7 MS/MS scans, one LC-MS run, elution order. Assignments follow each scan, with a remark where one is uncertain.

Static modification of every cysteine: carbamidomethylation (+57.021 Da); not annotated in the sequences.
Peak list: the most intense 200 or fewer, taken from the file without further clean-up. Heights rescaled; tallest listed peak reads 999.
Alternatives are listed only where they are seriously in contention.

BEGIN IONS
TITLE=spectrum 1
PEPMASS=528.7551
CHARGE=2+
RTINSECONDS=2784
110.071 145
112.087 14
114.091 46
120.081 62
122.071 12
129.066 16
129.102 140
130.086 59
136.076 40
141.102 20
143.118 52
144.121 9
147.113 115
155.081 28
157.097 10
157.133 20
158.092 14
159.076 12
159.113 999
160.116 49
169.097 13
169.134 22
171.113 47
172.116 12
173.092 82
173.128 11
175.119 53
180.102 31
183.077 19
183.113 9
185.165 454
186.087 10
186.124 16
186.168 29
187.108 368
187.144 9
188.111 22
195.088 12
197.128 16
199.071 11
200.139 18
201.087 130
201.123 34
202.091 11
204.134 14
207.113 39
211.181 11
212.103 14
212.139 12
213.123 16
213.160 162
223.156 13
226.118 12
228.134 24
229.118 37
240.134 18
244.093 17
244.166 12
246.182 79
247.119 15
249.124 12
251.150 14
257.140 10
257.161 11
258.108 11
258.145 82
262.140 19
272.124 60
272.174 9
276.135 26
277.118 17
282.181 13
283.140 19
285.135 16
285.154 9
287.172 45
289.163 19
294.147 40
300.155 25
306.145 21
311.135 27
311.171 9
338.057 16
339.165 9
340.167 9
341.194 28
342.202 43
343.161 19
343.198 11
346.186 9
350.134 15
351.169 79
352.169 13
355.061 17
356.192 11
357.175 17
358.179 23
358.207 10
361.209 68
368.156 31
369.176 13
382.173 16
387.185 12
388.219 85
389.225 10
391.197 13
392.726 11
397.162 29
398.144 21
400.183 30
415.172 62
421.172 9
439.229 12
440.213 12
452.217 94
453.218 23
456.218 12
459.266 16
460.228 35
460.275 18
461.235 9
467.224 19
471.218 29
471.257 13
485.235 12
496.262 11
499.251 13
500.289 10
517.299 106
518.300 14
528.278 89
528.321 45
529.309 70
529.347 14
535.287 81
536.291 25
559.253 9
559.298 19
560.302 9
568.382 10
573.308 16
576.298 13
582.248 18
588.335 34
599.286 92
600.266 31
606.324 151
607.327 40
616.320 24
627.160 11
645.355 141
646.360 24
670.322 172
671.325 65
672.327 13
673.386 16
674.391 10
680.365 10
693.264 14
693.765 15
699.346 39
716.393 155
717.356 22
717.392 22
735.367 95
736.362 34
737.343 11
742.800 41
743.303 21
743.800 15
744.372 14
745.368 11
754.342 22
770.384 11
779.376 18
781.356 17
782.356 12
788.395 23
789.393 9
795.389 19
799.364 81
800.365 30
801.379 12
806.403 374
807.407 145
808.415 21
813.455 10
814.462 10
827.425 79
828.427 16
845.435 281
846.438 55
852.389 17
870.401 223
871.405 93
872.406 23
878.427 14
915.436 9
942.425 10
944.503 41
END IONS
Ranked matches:
1) SVAEAFTGM[+15.9949]K	99%
PTMs: oxidation on M9
Termini: one end was not made by the enzyme
Stretches of unproven order: none
Fragment matches: imm F = 120.081, y(1)-H2O = 129.102, y(1)-NH3 = 130.086, y(1) = 147.113, a(2) = 159.113, a(2) isotope = 160.116, b(2)-H2O = 169.097, b(2) = 187.108, b(2) isotope = 188.111, b(3)-H2O = 240.134, b(3) = 258.145, int(AEA) = 272.124, y(2)-H2O = 276.135, y(2)-NH3 = 277.118, y(3)-CH4SO = 287.172, y(2) = 294.147, int(VAE) = 300.155, int(FTG) = 306.145, y(3) = 351.169, y(3) isotope = 352.169, b(4)-H2O = 369.176, b(4) = 387.185, y(4)-CH4SO = 388.219, y(4)-CH4SO isotope = 389.225, y(7)++ = 400.183, b(5)-H2O = 440.213, y(4) = 452.217, y(4) isotope = 453.218, y(9)++ = 485.235, y(5)-CH4SO = 535.287, y(5)-CH4SO isotope = 536.291, y(5) = 599.286, y(6)-CH4SO = 606.324, y(6)-CH4SO isotope = 607.327, y(6) = 670.322, y(6) isotope = 671.325, y(6) 2nd isotope = 672.327, y(7)-CH4SO = 735.367, y(7)-H2O = 781.356, y(7)-H2O isotope = 782.356, y(7) = 799.364, y(7) isotope = 800.365, y(8)-CH4SO = 806.403, y(8)-CH4SO isotope = 807.407, y(8)-CH4SO 2nd isotope = 808.415, y(8)-H2O = 852.389, y(8) = 870.401, y(8) isotope = 871.405, y(8) 2nd isotope = 872.406

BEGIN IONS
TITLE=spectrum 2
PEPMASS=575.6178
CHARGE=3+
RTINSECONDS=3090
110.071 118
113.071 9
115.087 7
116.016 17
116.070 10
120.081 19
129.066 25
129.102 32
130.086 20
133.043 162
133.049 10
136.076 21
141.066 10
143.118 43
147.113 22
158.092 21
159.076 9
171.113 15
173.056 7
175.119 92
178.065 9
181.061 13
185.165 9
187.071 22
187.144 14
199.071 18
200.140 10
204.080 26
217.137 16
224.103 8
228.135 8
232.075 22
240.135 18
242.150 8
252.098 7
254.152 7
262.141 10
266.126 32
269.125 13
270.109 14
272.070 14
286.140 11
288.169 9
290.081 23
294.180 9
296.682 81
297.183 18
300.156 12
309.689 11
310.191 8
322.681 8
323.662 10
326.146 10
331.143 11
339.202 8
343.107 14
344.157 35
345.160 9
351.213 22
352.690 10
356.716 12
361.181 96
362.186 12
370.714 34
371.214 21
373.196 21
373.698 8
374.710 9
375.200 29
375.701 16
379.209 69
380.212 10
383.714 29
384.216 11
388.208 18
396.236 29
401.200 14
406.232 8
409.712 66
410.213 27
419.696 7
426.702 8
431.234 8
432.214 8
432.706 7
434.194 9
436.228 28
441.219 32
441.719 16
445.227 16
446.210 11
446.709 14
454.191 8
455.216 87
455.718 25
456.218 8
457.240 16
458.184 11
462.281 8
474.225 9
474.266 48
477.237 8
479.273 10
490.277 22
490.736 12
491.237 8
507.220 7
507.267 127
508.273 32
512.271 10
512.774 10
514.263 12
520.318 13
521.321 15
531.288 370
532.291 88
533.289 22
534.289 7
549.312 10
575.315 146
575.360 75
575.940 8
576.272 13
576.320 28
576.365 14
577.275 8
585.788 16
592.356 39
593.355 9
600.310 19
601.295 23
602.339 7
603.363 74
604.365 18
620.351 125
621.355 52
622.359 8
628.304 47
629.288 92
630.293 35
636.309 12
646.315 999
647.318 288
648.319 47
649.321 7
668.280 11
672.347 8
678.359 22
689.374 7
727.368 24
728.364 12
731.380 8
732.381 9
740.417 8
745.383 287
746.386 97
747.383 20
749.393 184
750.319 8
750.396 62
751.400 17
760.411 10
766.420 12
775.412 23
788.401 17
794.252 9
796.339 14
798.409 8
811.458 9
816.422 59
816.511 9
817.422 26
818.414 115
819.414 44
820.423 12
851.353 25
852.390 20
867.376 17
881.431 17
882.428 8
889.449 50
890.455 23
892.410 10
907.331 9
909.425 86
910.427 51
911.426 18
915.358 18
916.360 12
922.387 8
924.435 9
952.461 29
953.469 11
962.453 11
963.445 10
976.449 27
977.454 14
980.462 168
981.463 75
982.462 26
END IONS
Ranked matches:
1) AGIHQIECAVN[+0.9840]GLGER	99%
PTMs: deamidation on N11
Stretches of unproven order: A1-G2, G14-E15
Fragment matches: imm H = 110.071, b(2) = 129.066, imm C(cam) = 133.043, int(GI-CO) = 143.118, y(1)-NH3 = 158.092, int(GE-CO) = 159.076, int(GI) = 171.113, int(N[+0.9840]G) = 173.056, y(1) = 175.119, int(GE) = 187.071, int(CA-CO) = 204.080, int(GLG) = 228.135, int(CA) = 232.075, b(3) = 242.150, int(HQ) = 266.126, int(EC-H2O) = 272.070, int(AVN[+0.9840]) = 286.140, int(EC) = 290.081, int(LGE) = 300.156, y(6)++ = 323.662, int(CAV) = 331.143, y(3)-NH3 = 344.157, y(3)-NH3 isotope = 345.160, a(4) = 351.213, y(3) = 361.181, y(3) isotope = 362.186, y(7)++ = 373.196, y(7)++ isotope = 373.698, b(7)++ = 375.200, b(7)++ isotope = 375.701, b(4) = 379.209, b(4) isotope = 380.212, int(GIHQ) = 436.228, b(8)-H2O++ = 446.210, b(8)++ = 455.216, b(8)++ isotope = 455.718, b(8)++ 2nd isotope = 456.218, y(4)-NH3 = 457.240, y(4) = 474.266, a(5) = 479.273, b(9)++ = 490.736, b(9)++ isotope = 491.237, b(5) = 507.267, b(5) isotope = 508.273, y(5)-NH3 = 514.263, y(5) = 531.288, y(5) isotope = 532.291, a(6) = 592.356, a(6) isotope = 593.355, b(6)-H2O = 602.339, b(6) = 620.351, b(6) isotope = 621.355, b(6) 2nd isotope = 622.359, y(6)-H2O = 628.304, y(6)-NH3 = 629.288, y(6)-NH3 isotope = 630.293, y(6) = 646.315, y(6) isotope = 647.318, y(6) 2nd isotope = 648.319, y(6) 3rd isotope = 649.321, y(7)-H2O = 727.368, b(7)-H2O = 731.380, y(7) = 745.383, y(7) isotope = 746.386, y(7) 2nd isotope = 747.383, b(7) = 749.393, b(7) isotope = 750.396, b(7) 2nd isotope = 751.400, y(8)-H2O = 798.409, y(8) = 816.422, y(8) isotope = 817.422, a(8) = 881.431, a(8) isotope = 882.428, b(8) = 909.425, b(8) isotope = 910.427, b(8) 2nd isotope = 911.426, a(9) = 952.461, a(9) isotope = 953.469, b(9)-H2O = 962.453, y(9) = 976.449, y(9) isotope = 977.454, b(9) = 980.462, b(9) isotope = 981.463, b(9) 2nd isotope = 982.462

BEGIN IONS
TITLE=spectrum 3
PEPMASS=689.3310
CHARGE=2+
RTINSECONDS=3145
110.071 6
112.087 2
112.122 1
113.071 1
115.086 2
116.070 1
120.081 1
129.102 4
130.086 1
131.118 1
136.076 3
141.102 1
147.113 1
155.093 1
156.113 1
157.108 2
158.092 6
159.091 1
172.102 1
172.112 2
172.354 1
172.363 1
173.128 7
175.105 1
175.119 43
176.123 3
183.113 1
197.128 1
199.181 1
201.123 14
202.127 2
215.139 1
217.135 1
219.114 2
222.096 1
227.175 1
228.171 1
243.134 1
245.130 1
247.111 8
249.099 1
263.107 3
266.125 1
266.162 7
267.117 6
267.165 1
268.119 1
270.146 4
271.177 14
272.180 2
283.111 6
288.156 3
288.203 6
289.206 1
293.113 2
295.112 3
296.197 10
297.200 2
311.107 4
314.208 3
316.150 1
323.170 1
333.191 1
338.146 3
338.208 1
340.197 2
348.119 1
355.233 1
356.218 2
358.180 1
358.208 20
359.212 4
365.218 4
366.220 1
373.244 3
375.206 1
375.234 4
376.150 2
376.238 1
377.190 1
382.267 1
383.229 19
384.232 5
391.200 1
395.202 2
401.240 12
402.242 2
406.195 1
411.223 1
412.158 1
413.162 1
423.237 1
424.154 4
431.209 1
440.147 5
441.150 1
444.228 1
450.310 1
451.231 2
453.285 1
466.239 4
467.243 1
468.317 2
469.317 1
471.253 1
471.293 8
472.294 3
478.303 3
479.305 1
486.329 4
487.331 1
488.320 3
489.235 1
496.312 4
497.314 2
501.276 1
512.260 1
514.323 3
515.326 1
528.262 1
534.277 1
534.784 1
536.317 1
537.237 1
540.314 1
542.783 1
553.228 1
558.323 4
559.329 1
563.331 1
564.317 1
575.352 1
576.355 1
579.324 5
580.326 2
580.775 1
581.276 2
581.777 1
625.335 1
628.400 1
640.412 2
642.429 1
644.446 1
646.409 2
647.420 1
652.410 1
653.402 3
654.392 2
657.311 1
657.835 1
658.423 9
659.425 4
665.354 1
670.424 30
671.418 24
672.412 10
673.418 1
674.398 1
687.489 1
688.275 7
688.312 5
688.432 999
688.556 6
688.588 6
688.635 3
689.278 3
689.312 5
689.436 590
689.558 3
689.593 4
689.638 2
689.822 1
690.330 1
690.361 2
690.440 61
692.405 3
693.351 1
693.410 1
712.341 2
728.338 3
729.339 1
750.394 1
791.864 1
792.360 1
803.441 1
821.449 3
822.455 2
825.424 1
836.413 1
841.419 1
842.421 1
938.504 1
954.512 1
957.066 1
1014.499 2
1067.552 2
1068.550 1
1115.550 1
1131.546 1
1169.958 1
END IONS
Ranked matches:
1) M[+15.9949]YELLAEHKPM	75%
Fragment matches: imm H = 110.071, imm Y = 136.076, y(2) = 247.111, a(2) = 283.111, b(2) = 311.107, y(3)-NH3 = 358.180, y(3) = 375.206, b(3)-CH4SO = 376.150, a(3) = 412.158, b(3) = 440.147, b(3) isotope = 441.150, b(4)-CH4SO = 489.235, y(4) = 512.260, y(9)++ = 534.277, b(4) = 553.228, y(6) = 712.341, y(7) = 825.424, y(8) = 938.504, y(9) = 1067.552, y(9) isotope = 1068.550, b(9) = 1131.546

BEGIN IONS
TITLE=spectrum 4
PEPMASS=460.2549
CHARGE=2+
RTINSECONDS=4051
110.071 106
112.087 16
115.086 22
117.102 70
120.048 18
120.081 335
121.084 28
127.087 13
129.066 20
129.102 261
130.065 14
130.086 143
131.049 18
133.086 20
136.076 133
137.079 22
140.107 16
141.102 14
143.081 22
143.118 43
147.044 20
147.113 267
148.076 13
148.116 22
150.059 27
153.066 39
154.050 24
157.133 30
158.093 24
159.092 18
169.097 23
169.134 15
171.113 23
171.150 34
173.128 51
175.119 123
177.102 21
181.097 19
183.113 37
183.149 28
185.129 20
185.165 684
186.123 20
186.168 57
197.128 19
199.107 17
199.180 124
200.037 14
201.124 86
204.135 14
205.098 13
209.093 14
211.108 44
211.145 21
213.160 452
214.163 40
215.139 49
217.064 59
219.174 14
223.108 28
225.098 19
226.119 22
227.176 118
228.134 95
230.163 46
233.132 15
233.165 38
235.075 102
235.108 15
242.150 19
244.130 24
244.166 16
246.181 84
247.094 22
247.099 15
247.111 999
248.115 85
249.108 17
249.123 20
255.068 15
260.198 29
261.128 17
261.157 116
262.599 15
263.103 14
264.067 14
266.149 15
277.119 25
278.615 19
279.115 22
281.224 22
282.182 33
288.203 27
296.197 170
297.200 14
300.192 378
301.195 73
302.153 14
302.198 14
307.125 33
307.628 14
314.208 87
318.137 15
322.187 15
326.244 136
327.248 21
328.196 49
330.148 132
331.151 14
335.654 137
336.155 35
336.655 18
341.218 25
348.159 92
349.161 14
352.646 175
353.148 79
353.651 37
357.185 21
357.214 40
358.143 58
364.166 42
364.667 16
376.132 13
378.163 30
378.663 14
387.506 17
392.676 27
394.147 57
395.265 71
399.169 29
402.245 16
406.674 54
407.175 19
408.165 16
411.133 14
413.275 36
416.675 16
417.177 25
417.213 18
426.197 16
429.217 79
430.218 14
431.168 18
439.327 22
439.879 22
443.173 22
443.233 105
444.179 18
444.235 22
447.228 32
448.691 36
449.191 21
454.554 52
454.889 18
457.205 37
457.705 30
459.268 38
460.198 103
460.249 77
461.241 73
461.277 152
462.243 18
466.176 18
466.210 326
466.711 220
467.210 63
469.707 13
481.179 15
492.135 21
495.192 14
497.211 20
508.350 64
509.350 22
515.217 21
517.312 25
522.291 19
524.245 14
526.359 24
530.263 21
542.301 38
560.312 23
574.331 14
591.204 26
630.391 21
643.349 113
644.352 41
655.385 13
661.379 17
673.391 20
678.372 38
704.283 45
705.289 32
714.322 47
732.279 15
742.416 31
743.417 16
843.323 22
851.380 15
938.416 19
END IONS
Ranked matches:
1) IVILSM[+15.9949]PM	99%
PTMs: oxidation on M6
Termini: one end was not made by the enzyme
Stretches of unproven order: I1-V2
Fragment matches: y(1) = 150.059, a(2) = 185.165, a(2) isotope = 186.168, b(2) = 213.160, b(2) isotope = 214.163, y(2) = 247.111, y(2) isotope = 248.115, int(ILS-H2O) = 296.197, int(ILS-H2O) isotope = 297.200, int(ILS) = 314.208, b(3) = 326.244, b(3) isotope = 327.248, y(3)-CH4SO = 330.148, y(3)-CH4SO isotope = 331.151, int(LSM[+15.9949]) = 348.159, int(LSM[+15.9949]) isotope = 349.161, y(3) = 394.147, int(VILS) = 413.275, y(4)-CH4SO = 417.177, b(4) = 439.327, int(ILSM[+15.9949]) = 461.241, int(ILSM[+15.9949]) isotope = 462.243, y(4) = 481.179, b(5)-H2O = 508.350, b(5)-H2O isotope = 509.350, b(5) = 526.359, y(5)-CH4SO = 530.263, y(6)-CH4SO = 643.349, y(6)-CH4SO isotope = 644.352, b(6)-H2O = 655.385, b(6) = 673.391, y(7)-CH4SO = 742.416, y(7)-CH4SO isotope = 743.417

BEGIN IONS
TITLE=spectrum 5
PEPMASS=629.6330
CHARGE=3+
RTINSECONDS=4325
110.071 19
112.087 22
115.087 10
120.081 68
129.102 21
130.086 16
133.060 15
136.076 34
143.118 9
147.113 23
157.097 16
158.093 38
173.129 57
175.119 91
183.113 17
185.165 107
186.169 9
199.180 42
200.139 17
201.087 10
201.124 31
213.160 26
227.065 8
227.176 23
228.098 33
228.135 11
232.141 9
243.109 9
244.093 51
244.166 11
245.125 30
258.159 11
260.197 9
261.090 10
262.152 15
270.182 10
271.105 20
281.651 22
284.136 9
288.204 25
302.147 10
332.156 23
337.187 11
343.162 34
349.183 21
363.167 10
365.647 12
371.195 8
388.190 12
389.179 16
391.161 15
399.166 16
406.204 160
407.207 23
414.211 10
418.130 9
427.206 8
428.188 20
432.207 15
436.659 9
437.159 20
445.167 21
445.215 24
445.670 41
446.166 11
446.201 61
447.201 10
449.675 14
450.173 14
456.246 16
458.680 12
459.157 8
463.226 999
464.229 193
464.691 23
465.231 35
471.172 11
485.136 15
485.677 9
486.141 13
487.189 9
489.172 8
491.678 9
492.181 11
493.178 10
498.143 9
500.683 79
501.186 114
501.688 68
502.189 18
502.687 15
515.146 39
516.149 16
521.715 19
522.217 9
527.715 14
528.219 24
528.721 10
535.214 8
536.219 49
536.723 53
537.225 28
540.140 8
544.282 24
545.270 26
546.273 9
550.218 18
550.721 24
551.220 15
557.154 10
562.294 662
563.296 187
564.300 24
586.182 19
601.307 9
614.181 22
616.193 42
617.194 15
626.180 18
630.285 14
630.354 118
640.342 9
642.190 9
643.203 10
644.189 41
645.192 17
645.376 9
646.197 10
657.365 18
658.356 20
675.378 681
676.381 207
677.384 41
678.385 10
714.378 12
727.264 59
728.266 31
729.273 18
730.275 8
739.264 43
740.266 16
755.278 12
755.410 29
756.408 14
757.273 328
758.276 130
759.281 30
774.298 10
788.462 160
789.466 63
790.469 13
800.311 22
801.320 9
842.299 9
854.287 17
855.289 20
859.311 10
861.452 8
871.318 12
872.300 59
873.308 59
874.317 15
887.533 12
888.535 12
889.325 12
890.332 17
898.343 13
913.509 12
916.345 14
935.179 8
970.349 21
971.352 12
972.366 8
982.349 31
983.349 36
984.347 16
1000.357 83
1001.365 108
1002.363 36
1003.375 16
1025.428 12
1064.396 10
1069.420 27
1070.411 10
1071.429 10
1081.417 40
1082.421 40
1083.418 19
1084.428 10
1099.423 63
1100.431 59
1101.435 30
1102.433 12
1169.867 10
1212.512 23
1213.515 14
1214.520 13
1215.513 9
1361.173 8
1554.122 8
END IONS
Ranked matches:
1) LSFNEIDQVILVGGSSR plus an iron(III) ion in place of three protons (+52.911 Da), site not determined	90%
Fragment matches: imm R-NH3 = 112.087, imm F = 120.081, int(VG-CO) = 129.102, int(VG) = 157.097, y(1)-NH3 = 158.093, a(2) = 173.129, y(1) = 175.119, b(2)-H2O = 183.113, int(VI-CO) = 185.165, int(VI-CO) isotope = 186.169, int(IL-CO) = 199.180, int(QV-CO) = 200.139, b(2) = 201.124, int(VI) = 213.160, int(IL) = 227.176, int(QV) = 228.135, int(DQ) = 244.093, y(2)-NH3 = 245.125, y(2) = 262.152, int(LVG) = 270.182, y(6)++ = 281.651, y(3)-NH3 = 332.156, int(DQV) = 343.162, y(3) = 349.183, y(4)-H2O = 388.190, y(4)-NH3 = 389.179, y(4) = 406.204, y(4) isotope = 407.207, y(5)-NH3 = 446.201, y(5)-NH3 isotope = 447.201, int(IDQV) = 456.246, y(5) = 463.226, y(5) isotope = 464.229, y(5) 2nd isotope = 465.231, y(6)-H2O = 544.282, y(6)-NH3 = 545.270, y(6)-NH3 isotope = 546.273, int(FNE[+52.9115]I) = 557.154, y(6) = 562.294, y(6) isotope = 563.296, y(6) 2nd isotope = 564.300, a(5) = 616.193, a(5) isotope = 617.194, b(5)-H2O = 626.180, b(5) = 644.189, b(5) isotope = 645.192, b(5) 2nd isotope = 646.197, y(7)-H2O = 657.365, y(7)-NH3 = 658.356, y(7) = 675.378, y(7) isotope = 676.381, y(7) 2nd isotope = 677.384, y(7) 3rd isotope = 678.385, a(6) = 729.273, a(6) isotope = 730.275, b(6)-H2O = 739.264, b(6)-H2O isotope = 740.266, b(6) = 757.273, b(6) isotope = 758.276, b(6) 2nd isotope = 759.281, y(8) = 788.462, y(8) isotope = 789.466, y(8) 2nd isotope = 790.469, b(7)-H2O = 854.287, b(7) = 872.300, b(7) isotope = 873.308, b(7) 2nd isotope = 874.317, y(9) = 887.533, y(9) isotope = 888.535, a(8) = 972.366, b(8)-H2O = 982.349, b(8)-H2O isotope = 983.349, b(8)-H2O 2nd isotope = 984.347, b(8) = 1000.357, a(9) = 1071.429, b(9)-H2O = 1081.417, b(9)-H2O isotope = 1082.421, b(9)-H2O 2nd isotope = 1083.418, b(9)-H2O 3rd isotope = 1084.428, b(9) = 1099.423, b(9) isotope = 1100.431, b(9) 2nd isotope = 1101.435, b(9) 3rd isotope = 1102.433, b(10) = 1212.512, b(10) isotope = 1213.515, b(10) 2nd isotope = 1214.520, b(10) 3rd isotope = 1215.513

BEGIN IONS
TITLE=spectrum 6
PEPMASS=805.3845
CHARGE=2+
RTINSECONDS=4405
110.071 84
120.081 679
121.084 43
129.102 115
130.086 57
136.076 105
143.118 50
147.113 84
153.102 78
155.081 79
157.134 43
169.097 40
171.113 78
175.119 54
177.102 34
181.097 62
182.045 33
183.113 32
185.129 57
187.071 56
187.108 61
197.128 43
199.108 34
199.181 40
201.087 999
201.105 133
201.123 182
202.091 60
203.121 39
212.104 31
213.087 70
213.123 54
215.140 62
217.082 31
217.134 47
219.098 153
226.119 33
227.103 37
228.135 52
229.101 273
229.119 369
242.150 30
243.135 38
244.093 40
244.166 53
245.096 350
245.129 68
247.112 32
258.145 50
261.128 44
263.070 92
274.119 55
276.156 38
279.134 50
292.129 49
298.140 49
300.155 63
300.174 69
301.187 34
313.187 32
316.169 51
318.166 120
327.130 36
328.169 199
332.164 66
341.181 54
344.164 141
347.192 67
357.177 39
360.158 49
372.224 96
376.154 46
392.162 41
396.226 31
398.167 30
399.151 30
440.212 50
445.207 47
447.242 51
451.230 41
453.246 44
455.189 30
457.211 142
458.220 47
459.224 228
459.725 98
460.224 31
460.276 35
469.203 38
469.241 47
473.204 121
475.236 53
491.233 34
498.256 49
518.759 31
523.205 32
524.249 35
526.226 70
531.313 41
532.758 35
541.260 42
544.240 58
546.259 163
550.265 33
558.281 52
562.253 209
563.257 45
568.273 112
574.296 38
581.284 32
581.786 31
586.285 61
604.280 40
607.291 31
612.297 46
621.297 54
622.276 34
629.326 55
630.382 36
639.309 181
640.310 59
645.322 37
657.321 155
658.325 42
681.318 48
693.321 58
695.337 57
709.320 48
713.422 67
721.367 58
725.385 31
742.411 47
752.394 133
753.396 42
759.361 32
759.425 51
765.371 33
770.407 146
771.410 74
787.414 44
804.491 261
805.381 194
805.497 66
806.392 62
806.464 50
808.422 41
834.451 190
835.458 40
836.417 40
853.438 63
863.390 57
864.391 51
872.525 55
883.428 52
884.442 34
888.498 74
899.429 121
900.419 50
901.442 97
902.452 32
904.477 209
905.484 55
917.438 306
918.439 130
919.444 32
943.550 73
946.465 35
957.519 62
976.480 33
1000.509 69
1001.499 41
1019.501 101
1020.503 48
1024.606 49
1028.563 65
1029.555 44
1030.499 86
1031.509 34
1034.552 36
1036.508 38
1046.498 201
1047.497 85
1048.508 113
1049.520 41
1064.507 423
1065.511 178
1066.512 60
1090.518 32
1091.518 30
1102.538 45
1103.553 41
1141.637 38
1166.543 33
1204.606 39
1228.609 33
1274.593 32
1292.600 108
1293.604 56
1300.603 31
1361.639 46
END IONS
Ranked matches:
1) LGEGTGAALM[+15.9949]FPMVEA	95%
PTMs: oxidation on M10
Termini: one end was not made by the enzyme
Stretches of unproven order: L1-G2, G6-A7, P12-M13, E15-A16
Fragment matches: imm F = 120.081, imm F isotope = 121.084, a(2) = 143.118, b(2)-H2O = 153.102, b(2) = 171.113, y(2)-H2O = 201.087, y(2)-H2O isotope = 202.091, y(2) = 219.098, int(GEG) = 244.093, b(3) = 300.155, int(GAAL) = 313.187, y(3) = 318.166, int(PMV) = 328.169, int(ALM[+15.9949]) = 332.164, b(4) = 357.177, int(MVE) = 360.158, int(M[+15.9949]FP) = 392.162, b(5)-H2O = 440.212, int(PMVE) = 457.211, b(5) = 458.220, int(FPMV) = 475.236, int(M[+15.9949]FPM) = 523.205, y(5) = 546.259, b(7)-H2O = 568.273, b(7) = 586.285, a(8) = 629.326, b(8)-H2O = 639.309, b(8)-H2O isotope = 640.310, b(8) = 657.321, b(8) isotope = 658.325, y(6) = 693.321, a(9) = 742.411, b(9)-H2O = 752.394, b(9)-H2O isotope = 753.396, b(9) = 770.407, b(9) isotope = 771.410, precursor++ = 805.381, b(10)-CH4SO = 853.438, b(10)-H2O = 899.429, b(10) = 917.438, b(10) isotope = 918.439, b(10) 2nd isotope = 919.444, b(11)-CH4SO = 1000.509, a(11) = 1036.508, b(11)-H2O = 1046.498, b(11)-H2O isotope = 1047.497, b(11) = 1064.507, b(11) isotope = 1065.511, b(11) 2nd isotope = 1066.512, b(13)-CH4SO = 1228.609, b(13)-H2O = 1274.593, b(13) = 1292.600, b(13) isotope = 1293.604

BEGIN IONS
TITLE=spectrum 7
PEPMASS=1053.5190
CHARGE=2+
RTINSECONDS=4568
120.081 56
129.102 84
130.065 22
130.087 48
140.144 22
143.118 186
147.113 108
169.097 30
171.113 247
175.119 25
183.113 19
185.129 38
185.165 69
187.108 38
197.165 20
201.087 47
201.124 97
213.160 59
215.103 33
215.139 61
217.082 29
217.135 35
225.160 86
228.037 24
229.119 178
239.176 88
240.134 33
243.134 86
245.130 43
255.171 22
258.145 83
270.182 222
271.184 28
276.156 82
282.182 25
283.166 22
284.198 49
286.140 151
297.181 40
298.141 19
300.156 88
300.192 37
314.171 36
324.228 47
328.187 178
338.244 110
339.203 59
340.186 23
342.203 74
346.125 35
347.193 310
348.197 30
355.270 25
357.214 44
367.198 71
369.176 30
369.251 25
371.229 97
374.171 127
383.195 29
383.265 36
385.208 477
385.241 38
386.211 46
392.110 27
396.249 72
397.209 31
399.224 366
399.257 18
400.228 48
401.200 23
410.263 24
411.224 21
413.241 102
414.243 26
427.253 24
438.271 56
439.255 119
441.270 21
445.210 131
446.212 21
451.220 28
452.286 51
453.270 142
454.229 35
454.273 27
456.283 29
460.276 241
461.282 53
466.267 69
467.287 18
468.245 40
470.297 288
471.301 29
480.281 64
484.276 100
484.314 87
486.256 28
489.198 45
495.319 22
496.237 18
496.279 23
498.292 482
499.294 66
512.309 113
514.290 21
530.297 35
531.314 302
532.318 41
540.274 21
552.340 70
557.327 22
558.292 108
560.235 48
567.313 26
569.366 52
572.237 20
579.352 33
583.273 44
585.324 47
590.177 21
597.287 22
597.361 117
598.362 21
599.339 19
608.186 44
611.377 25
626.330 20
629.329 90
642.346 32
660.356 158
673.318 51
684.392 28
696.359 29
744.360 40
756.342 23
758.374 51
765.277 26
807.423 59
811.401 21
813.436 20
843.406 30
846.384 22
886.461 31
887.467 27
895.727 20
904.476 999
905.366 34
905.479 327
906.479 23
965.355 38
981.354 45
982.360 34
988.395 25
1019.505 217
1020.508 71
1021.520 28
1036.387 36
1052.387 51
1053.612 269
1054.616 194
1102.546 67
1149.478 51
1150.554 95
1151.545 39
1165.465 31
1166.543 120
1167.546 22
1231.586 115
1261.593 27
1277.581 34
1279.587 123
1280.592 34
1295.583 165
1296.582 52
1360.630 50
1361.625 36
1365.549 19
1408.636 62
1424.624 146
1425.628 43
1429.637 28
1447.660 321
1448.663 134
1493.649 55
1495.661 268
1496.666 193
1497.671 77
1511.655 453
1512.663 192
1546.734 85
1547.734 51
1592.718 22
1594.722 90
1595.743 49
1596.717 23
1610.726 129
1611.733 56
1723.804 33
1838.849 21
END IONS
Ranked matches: unknown

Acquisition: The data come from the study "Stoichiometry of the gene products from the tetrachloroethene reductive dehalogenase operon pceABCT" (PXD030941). organism=Dehalobacter restrictus. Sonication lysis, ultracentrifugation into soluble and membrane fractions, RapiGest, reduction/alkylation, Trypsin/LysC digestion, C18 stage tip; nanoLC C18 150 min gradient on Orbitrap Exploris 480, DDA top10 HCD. The proteins underwent trypsin digestion. Instrument = Orbitrap Exploris 480; fragmentation = HCD.